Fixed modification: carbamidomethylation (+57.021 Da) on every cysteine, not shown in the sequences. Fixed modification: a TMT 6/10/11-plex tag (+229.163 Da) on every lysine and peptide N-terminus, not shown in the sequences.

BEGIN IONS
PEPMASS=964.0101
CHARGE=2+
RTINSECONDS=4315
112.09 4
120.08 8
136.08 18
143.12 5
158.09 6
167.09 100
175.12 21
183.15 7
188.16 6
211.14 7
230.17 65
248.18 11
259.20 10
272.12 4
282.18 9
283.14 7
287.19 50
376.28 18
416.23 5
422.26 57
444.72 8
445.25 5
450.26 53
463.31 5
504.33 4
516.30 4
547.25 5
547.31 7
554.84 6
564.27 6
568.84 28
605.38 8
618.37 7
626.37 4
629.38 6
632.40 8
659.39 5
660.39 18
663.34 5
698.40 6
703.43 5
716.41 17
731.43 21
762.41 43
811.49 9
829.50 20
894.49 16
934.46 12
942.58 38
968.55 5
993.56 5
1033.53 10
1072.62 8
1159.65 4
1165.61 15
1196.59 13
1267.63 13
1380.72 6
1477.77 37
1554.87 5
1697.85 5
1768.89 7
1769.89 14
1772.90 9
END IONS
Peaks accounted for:
  112.09 R-NH3 immonium
  136.08 Y immonium
  158.09 y1-NH3
  175.12 y1
  183.15 internal-PL-CO
  211.14 internal-PL
  230.17 cleaved tag
  259.20 a1
  272.12 internal-VGD
  282.18 internal-PLA
  287.19 b1
  422.26 a2
  445.25 internal-YPLA
  450.26 b2
  547.25 y6-NH3
  547.31 b3
  564.27 y6
  632.40 a4
  660.39 b4
  663.34 y7
  703.43 a5
  731.43 b5
  762.41 y8
  894.49 b6
  934.46 y10
  993.56 b7
  1033.53 y11
  1165.61 b9
  1196.59 y12
  1267.63 y13
  1380.72 y14
  1477.77 y15
Rank 1: GYPLAYVGDVVGTGSSR - near certain
Modifications: only the fixed ones | Molecular formula: C83[13C]4H136N21[15N]O27 | Theoretical neutral mass: 1926.0050 Da | Precursor error: +0.3 ppm | Share of listed intensity explained: 59% | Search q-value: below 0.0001 | Protein match: Aconitate hydratase B (Synpcc7942_0903, Q31PT6) | Location: 221-237 | Protein's organism: Synechococcus elongatus | Neutral mass: 1926.006 Da

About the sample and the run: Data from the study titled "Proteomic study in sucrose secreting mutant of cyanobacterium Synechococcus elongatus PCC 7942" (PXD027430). The analysed material came from Synechococcus elongatus PCC 7942 = FACHB-805. Recorded for this sample: strain: PCC 7942. Enzyme: trypsin. The measurements were made on Q Exactive HF.